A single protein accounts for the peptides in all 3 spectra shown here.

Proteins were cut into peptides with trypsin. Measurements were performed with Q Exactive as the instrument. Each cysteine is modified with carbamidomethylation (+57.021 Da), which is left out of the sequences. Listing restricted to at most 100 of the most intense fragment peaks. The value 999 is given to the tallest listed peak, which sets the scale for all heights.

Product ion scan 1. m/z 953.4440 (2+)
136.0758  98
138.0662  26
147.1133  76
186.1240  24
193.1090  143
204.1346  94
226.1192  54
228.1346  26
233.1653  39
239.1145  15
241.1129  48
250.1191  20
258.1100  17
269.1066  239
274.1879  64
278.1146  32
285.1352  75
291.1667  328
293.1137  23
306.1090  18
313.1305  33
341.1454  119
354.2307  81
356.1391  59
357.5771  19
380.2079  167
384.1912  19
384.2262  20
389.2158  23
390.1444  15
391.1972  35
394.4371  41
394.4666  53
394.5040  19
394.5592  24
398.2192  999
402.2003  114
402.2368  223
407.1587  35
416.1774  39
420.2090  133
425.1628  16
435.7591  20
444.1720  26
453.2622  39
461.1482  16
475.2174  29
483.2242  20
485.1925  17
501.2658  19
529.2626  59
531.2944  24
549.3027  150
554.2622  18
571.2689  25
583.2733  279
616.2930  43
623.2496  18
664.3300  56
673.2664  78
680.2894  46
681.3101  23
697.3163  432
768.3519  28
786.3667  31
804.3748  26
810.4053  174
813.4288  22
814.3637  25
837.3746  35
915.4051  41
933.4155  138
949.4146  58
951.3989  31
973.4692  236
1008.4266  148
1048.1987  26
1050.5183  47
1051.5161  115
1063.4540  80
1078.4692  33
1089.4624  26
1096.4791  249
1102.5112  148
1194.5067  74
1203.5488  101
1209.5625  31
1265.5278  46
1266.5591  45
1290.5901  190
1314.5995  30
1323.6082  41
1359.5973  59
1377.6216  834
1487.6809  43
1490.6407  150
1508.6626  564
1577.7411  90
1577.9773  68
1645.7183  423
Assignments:
* 147.1133 = y1 +K
* 204.1346 = y2 +G
* 291.1667 = y3 +S
* 420.2090 = y4 +E
* 583.2733 = y5 +Y
* 697.3163 = y6 +N
* 810.4053 = y7 +L
* 973.4692 = y8 +Y
* 1102.5112 = y9 +E
* 1203.5488 = y10 +T
* 1290.5901 = y11 +S
* 1377.6216 = y12 +S
* 1508.6626 = y13 +M
* 1645.7183 = y14 +H
* 398.2192 = b3 +LFH
* 529.2626 = b4 +M
* 616.2930 = b5 +S
* 804.3748 = b7 +ST
* 933.4155 = b8 +E
* 1096.4791 = b9 +Y
* 1209.5625 = b10 +L
* 1323.6082 = b11 +N
* 186.1240 = y2-H2O
* 402.2003 = y4-H2O
* 680.2894 = y6-NH3
* 1490.6407 = y13-H2O
* 814.3637 = y14-H2O++
* 380.2079 = b3-H2O
* 786.3667 = b7-H2O
* 915.4051 = b8-H2O
* 1078.4692 = b9-H2O
* 233.1653 = a2
* 501.2658 = a4
* 228.1346 = int LN
* 241.1129 = int HM-CO
* 250.1191 = int NY-CO
* 269.1066 = int HM
* 278.1146 = int NY
* 285.1352 = int FH
* 293.1137 = int EY
* 356.1391 = int HMS
* 391.1972 = int YLN
* 407.1587 = int NYE
* 416.1774 = int FHM
* 554.2622 = int YLNY
* 136.0758 = imm Y
Peptide: LFHMSSTEYLNYESGK
Confidence: very strong, 99%
Other possibilities: none in contention

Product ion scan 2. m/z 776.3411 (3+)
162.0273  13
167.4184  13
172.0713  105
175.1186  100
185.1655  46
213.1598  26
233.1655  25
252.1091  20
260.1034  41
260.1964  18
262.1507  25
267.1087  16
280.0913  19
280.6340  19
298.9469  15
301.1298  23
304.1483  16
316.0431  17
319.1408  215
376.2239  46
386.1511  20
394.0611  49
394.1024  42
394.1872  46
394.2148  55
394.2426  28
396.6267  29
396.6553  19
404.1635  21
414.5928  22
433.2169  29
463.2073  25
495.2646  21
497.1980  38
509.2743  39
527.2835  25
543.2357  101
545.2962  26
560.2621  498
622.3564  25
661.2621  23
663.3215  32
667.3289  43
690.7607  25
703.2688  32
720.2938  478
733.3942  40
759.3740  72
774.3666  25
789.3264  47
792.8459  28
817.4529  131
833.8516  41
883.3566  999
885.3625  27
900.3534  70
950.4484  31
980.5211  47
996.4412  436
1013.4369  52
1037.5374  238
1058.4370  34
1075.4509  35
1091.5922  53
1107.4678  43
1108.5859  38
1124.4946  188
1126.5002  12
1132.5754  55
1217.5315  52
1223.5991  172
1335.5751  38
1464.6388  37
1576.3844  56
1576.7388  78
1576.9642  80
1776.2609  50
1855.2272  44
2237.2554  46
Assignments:
* 175.1186 = y1 +R
* 463.2073 = y3 +QC
* 560.2621 = y4 +P
* 280.6340 = y4++
* 720.2938 = y5 +C
* 883.3566 = y6 +Y
* 996.4412 = y7 +L
* 1124.4946 = y8 +Q
* 172.0713 = b2 +NG
* 319.1408 = b3 +F
* 1075.4509 = b9
* 543.2357 = y4-NH3
* 703.2688 = y5-NH3
* 1107.4678 = y8-NH3
* 1464.6388 = y11-CH4SO
* 301.1298 = b3-H2O
* 1058.4370 = b9-NH3
* 267.1087 = int EH
* 386.1511 = int CPQ
* 497.1980 = int TEHE
Peptide: NGFITEHEM(ox)QQLYCPQCR
Confidence: very strong, 99%
Other possibilities: none in contention

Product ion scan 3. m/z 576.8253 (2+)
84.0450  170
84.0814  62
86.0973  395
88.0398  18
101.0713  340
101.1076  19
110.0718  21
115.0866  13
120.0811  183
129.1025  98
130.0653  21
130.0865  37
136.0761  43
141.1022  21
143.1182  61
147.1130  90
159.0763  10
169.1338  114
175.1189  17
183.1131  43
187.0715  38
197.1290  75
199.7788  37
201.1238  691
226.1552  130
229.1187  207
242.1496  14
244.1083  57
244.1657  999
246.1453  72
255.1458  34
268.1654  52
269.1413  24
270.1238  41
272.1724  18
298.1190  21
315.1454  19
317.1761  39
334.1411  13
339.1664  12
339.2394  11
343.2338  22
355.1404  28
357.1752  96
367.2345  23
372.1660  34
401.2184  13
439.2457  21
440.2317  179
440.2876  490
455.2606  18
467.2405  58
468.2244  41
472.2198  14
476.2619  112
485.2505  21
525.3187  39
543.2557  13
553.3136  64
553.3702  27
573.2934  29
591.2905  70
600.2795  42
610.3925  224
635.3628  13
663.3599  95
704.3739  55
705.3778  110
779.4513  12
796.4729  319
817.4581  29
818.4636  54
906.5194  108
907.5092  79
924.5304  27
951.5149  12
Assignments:
* 147.1130 = y1 +K
* 244.1657 = y2 +P
* 343.2338 = y3 +V
* 440.2876 = y4 +P
* 553.3702 = y5 +I
* 610.3925 = y6 +G
* 796.4729 = y7 +W
* 924.5304 = y8 +Q
* 229.1187 = b2 +DL
* 357.1752 = b3 +Q
* 543.2557 = b4 +W
* 600.2795 = b5 +G
* 129.1025 = y1-H2O
* 130.0865 = y1-NH3
* 226.1552 = y2-H2O
* 779.4513 = y7-NH3
* 907.5092 = y8-NH3
* 339.1664 = b3-H2O
* 88.0398 = a1
* 201.1238 = a2
* 169.1338 = int PV-CO
* 197.1290 = int PV
* 242.1496 = int LQ
* 244.1083 = int WG
* 268.1654 = int GIP
* 315.1454 = int QW
* 367.2345 = int GIPV
* 372.1660 = int QWG
* 485.2505 = int LQWG
* 84.0450 = imm Q-NH3
* 84.0814 = imm K-NH3
* 86.0973 = imm L/I
* 101.0713 = imm Q
* 101.1076 = imm K
Peptide: DLQWGIPVPK
Confidence: very strong, 99%
Other possibilities: none in contention
Further peaks fit a co-eluting peptide: EGFILDGFPR, charge 2, m/z 575.80; its peaks: y1 175.1189, b2 187.0715, y2 272.1724, b3 334.1411, y4 476.2619, y5 591.2905, y6 704.3739, y7 817.4581

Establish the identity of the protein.
Methionine--tRNA ligase (metG, A0A0B7GWC0, Treponema phagedenis).

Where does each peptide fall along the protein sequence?
NGFITEHEMQQLYCPQCR (113-130), DLQWGIPVPK (235-244), LFHMSSTEYLNYESGK (319-334).

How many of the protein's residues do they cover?
6%, that is 44 of 774 residues.